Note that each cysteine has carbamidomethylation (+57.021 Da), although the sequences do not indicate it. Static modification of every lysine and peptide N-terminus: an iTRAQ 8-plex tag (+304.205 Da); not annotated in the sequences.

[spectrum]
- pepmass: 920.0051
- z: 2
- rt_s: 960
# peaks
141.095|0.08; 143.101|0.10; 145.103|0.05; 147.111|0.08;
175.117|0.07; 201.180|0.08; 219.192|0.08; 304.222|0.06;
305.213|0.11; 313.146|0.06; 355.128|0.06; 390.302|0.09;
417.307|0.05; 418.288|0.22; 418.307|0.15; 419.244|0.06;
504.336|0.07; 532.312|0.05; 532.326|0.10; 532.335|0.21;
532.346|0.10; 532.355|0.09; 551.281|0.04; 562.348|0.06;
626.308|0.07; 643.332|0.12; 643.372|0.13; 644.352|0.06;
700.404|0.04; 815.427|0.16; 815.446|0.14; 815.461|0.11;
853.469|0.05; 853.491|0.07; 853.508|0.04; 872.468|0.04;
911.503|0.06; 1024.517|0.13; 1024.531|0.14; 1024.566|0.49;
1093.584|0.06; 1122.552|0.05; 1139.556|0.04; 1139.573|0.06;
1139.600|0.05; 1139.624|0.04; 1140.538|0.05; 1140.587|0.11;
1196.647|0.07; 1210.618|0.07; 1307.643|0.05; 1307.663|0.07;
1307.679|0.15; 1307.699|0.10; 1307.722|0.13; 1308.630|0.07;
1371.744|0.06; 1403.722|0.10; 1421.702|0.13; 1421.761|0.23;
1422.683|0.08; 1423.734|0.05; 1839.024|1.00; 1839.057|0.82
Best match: INPAN(deam)GNPLPQSVGR
Posterior probability: 99%
Lower-ranked matches: none found
Calculated mass: 1837.9953 Da | Mass error: +0.2 ppm | Share of listed intensity explained: 31% | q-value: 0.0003 | Protein: Legume lectin domain-containing protein (Ahy_B09g098661, A0A444XRU7) | Neutral mass: 1837.996 Da | Stretches of unproven order: P8-L9, P10-Q11, S12-G14
Interpreted peaks:
y1 175.12
cleaved tag 305.21
int. PQS 313.15
a1 390.30
b1 418.29
a2 504.34
b2 532.34
b5 815.46
y8 853.49
b6 872.47
precursor-NH3++ 911.50
y10 1024.57
y11-NH3 1122.55
y11 1139.57
b9 1196.65
y12 1210.62
y13 1307.66
y14-H2O 1403.72
y14 1421.70
b11 1421.76

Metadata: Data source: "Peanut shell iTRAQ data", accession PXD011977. Sample source (organism): Arachis hypogaea. For digestion, trypsin was used. Acquired on TripleTOF 5600.